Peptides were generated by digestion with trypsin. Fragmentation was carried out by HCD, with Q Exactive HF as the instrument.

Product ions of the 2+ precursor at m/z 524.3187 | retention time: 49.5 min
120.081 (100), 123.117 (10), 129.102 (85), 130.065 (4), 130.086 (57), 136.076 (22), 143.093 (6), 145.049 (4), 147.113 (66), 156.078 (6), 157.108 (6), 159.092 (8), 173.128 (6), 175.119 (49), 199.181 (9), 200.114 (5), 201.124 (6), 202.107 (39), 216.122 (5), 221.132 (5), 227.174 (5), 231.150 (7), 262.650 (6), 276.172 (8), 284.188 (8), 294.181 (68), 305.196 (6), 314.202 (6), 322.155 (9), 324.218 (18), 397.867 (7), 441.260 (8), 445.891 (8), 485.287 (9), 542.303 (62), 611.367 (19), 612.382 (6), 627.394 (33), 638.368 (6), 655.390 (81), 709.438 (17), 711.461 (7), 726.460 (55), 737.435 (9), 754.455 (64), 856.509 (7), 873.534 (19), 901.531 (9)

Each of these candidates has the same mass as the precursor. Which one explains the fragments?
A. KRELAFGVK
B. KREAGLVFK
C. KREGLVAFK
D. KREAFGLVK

B, sequence KREAGLVFK. Match counts for b and y ions: 2 for A, 7 for B, 4 for C and 3 for D.

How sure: 99%
Explained peaks: 120.081 = immonium F; 129.102 = y1-H2O; 130.086 = y1-NH3; 147.113 = y1; 262.650 = b5-H2O^2; 276.172 = y2-H2O; 294.181 = y2; 485.287 = b4; 542.303 = b5; 627.394 = a6; 638.368 = b6-NH3; 655.390 = b6; 726.460 = a7; 737.435 = b7-NH3; 754.455 = b7; 873.534 = a8; 901.531 = b8